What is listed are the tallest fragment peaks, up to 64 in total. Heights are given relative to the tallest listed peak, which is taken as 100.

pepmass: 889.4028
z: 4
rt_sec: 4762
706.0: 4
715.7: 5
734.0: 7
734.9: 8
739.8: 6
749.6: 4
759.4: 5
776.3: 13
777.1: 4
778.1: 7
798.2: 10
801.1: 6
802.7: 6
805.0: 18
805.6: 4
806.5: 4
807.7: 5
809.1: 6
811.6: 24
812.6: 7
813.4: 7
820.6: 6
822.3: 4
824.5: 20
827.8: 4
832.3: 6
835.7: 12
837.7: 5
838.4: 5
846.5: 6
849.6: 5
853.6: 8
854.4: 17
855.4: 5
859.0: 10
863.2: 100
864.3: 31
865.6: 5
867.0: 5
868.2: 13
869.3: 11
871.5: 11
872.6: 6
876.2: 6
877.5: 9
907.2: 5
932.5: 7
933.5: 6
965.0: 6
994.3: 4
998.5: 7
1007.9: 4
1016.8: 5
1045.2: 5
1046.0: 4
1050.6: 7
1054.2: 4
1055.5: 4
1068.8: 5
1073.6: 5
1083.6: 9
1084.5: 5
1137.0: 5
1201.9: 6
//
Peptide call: [Carbamidomethyl]-AHC[Carbamidomethyl]LSEVEHDTMPADLPAIAADFVEDQEVC[Carbamidomethyl]K
Chance of being right: 50%
Lower-ranked matches: AH[Carbamidomethyl]C[Carbamidomethyl]LSEVEHDTMPADLPAIAADFVEDQEVC[Carbamidomethyl]K 10%; none of these 40%
Same sequence; the site is what is uncertain.
Precursor neutral mass: 3553.582 Da
Interpreted peaks (first sequence): 798.2 y14^2+, 854.4 b7, 855.4 b7 isotope, 1083.6 b29^3+

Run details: The proteins were cleaved with trypsin. The spectra were recorded with CID fragmentation. Expect fragment mass errors of up to 0.5 m/z.